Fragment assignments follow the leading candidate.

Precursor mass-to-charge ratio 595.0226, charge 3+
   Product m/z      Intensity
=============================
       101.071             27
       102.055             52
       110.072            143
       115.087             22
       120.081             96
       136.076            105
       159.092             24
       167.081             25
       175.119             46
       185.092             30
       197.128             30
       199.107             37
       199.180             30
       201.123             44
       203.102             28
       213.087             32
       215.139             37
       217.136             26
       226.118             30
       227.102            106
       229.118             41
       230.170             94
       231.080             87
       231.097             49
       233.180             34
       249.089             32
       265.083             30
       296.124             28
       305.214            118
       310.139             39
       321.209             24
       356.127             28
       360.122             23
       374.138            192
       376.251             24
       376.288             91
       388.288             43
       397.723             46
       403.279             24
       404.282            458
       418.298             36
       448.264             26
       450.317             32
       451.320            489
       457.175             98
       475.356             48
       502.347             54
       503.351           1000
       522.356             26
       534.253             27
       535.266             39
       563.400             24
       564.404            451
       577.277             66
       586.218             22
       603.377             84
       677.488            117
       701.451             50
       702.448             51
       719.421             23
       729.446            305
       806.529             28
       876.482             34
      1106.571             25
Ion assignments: 451.320: y1 +K[TMTpro], 564.404: y2 +L, 677.488: y3 +I, 806.529: y4 +E, 404.282: b1 +[TMTpro]-V, 503.351: b2 +V, 729.446: b4 +PE, 876.482: b5 +M[Oxidation], 1106.571: b7 +TE, 376.288: a1, 475.356: a2, 701.451: a4, 197.128: internal VP, 199.107: internal PE-28, 203.102: internal TE-28, 213.087: internal TE-18, 227.102: internal PE, 231.080: internal M[Oxidation]T-18, 231.097: internal TE, 249.089: internal M[Oxidation]T, 356.127: internal PEM[Oxidation]-18, 374.138: internal PEM[Oxidation], 102.055: imm. E, 305.214: cleaved tag
Possible identities: {"[TMTpro]-VVPEM[Oxidation]TEILK[TMTpro]": 0.99}
Mods: a TMTpro tag on the N-terminus, oxidation on M5 and a TMTpro tag on K10
Formula: C68[13C]14H141N13[15N]4O23S
Theoretical neutral mass: 1782.0458 Da
Precursor error: +0.1 ppm
Bond coverage: 8 of 9
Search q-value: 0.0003
From protein: Electron transfer flavoprotein subunit alpha, mitochondrial (ETFA, P13804)
Location: 322-331
Species: Homo sapiens

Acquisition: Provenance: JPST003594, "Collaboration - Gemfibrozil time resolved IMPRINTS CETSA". Biological source: Homo sapiens. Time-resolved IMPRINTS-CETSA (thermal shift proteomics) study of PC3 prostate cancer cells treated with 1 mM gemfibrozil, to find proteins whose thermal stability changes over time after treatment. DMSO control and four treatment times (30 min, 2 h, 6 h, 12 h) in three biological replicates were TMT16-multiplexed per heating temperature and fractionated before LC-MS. Experimental condition: strain: PC3; fraction: 12. The proteins had been digested by trypsin. Instrument used: Q Exactive. Fragmentation used: HCD.